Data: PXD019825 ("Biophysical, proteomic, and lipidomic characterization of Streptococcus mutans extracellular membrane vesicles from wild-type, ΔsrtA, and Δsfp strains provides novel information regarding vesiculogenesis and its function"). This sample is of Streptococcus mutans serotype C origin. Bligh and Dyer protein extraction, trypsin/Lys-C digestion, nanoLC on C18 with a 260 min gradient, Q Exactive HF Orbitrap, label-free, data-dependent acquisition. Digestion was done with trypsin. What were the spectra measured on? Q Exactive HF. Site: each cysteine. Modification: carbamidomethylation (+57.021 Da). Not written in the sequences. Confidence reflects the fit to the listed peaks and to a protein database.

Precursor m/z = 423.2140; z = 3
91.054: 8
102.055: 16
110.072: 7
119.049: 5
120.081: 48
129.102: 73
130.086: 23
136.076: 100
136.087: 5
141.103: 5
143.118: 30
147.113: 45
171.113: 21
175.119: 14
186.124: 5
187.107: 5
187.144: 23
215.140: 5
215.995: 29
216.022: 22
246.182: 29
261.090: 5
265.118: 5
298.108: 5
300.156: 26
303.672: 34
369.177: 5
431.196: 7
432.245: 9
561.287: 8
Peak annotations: 147.11 y1 +K, 246.18 y2 +V, 432.25 y4 +AD, 561.29 y5 +E, 171.11 b2 +AV, 300.16 b3 +E, 431.20 b4 +M, 129.10 y1-18, 130.09 y1-17, 143.12 a2, 261.09 internal-EM, 102.06 imm E, 136.08 imm Y
Peptide call: AVEMLYEADVK, 0.99
Theoretical neutral mass: 1266.6166 Da | Mass error: +2.8 ppm | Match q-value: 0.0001 | Protein's organism: Streptococcus mutans | Stretches of unproven order: A1-V2, L5-Y6, A8-D9